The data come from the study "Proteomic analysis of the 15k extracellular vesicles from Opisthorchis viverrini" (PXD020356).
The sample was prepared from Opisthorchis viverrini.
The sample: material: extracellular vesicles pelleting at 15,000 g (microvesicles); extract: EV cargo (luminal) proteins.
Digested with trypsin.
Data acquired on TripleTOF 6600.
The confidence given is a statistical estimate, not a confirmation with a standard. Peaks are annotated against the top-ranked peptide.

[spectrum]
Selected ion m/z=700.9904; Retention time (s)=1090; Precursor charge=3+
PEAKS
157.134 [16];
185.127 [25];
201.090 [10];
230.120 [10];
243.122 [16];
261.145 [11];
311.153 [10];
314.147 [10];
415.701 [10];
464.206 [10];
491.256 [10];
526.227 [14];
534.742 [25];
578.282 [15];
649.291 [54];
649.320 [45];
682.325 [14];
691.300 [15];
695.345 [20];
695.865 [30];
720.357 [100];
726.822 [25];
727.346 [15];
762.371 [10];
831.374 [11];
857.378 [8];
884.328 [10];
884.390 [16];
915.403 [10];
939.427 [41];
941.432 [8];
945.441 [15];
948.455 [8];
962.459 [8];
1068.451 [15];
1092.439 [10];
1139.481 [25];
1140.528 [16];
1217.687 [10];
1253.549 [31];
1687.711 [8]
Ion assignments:
m/z 578.282: y6
m/z 649.320: y7
m/z 720.357: y8
m/z 962.459: y10
m/z 1687.711: y16
m/z 185.127: b2
m/z 682.325: b6
m/z 939.427: b8
m/z 1068.451: b9
m/z 534.742: b9++
m/z 1253.549: b11
m/z 691.300: b12++
m/z 726.822: b13++
m/z 831.374: y9-NH3
m/z 415.701: y9-H2O++
m/z 945.441: y10-NH3
m/z 526.227: b9-NH3++
m/z 157.134: a2
ID: ALTQHMEQEANQAASTEGGK - 0.99
Modifications: none; Calculated monoisotopic mass: 2099.9542 Da; Matched intensity: 56%; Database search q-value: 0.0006; Measured neutral mass: 2099.949 Da